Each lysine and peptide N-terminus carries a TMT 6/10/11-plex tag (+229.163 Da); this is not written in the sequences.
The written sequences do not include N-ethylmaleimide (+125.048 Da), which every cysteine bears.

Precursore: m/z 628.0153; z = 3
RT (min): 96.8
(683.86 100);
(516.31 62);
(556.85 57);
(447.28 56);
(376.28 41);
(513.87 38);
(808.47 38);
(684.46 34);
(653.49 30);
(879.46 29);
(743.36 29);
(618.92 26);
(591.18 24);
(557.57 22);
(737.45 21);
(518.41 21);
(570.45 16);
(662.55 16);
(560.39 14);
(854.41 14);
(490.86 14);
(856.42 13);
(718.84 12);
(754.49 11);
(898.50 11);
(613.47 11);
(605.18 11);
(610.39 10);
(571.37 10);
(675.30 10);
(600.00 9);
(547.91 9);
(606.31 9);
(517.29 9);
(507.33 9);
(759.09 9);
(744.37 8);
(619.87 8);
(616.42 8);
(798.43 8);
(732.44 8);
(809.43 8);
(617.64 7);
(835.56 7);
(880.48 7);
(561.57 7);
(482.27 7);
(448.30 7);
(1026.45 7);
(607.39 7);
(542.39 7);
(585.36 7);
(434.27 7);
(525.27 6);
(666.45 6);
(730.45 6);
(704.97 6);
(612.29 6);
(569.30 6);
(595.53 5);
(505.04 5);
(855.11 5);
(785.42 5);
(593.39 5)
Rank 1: AAVAAANCINIPLMR
Match confidence: 99%
Mods: only the fixed ones; Molecular formula: C79[13C]4H141N22[15N]O22S2; Monoisotopic mass: 1881.0167 Da; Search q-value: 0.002; Precursor neutral mass: 1881.024 Da; Peptide ends: one end was not made by the enzyme; Order taken from the database: A1-A4, N10-I11, L13-M14
Identified fragments:
516.31: y4
743.36: y6
856.42: y7
600.00: y9(2+)
542.39: b4
613.47: b5
684.46: b6
798.43: b7
1026.45: b8
513.87: b8(2+)
570.45: b9(2+)
683.86: b11(2+)
732.44: b12(2+)
854.41: b14(2+)
612.29: y5-NH3
666.45: b6-H2O
517.29: y4+i
744.37: y6+i

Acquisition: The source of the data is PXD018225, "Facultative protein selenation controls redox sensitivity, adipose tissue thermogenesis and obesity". Biological source: Mus musculus. Proteins were cut into peptides with trypsin. Spectra were acquired by CID fragmentation; the instrument was LTQ Orbitrap Velos. Fragments were measured at unit resolution, so match them within 0.5 m/z.